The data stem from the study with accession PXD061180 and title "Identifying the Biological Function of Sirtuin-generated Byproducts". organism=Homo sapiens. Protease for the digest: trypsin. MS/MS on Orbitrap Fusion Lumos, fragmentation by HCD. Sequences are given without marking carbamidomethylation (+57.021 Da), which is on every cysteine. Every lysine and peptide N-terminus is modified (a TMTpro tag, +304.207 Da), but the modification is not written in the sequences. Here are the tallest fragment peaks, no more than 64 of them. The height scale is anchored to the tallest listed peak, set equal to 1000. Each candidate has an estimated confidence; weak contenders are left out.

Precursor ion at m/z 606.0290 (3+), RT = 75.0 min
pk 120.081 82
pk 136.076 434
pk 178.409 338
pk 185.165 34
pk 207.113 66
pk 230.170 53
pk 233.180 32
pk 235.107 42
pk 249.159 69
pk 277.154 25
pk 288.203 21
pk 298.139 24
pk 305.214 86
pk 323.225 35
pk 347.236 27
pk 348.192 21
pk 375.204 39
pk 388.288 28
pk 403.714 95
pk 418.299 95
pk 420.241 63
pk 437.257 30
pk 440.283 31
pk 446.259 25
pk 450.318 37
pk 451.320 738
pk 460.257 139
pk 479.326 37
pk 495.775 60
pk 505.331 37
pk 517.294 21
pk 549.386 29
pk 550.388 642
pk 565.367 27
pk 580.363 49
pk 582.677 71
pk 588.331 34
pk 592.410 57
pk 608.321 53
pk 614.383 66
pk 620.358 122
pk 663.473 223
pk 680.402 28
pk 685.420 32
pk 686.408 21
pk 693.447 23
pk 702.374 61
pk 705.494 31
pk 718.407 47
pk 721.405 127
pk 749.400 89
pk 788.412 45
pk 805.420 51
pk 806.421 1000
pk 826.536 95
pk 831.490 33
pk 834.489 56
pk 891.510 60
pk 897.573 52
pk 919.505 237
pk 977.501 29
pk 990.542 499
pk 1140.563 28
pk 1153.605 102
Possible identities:
1) ISDEGIAYLVK (confidence 99%)
Formula: C71[13C]14H140N14[15N]4O24; Calculated monoisotopic mass: 1815.0639 Da; Mass error: +0.7 ppm; Explained intensity: 70%; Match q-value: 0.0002; Neutral mass: 1815.065 Da; Residues the ladder does not order: none
Marked peaks:
806.42: b5
451.32: y1
550.39: y2
990.54: b7
136.08: Imm-Y
919.51: b6
663.47: y3
721.41: a4
620.36: b3
1153.61: b8
418.30: b1
826.54: y4
749.40: b4
305.21: intact tag
249.16: internal YL-CO
207.11: internal AY-CO
891.51: a6
897.57: y5
788.41: b5-H2O
235.11: internal AY
505.33: b2
277.15: internal YL
348.19: internal IAY
Probably mixed in: DPANFQYPAESVLAYK, charge 4, m/z 606.08; its peaks: b2 517.29, b3 588.33, y2 614.38, y3 685.42, b4 702.37, b6 977.50, b7 1140.56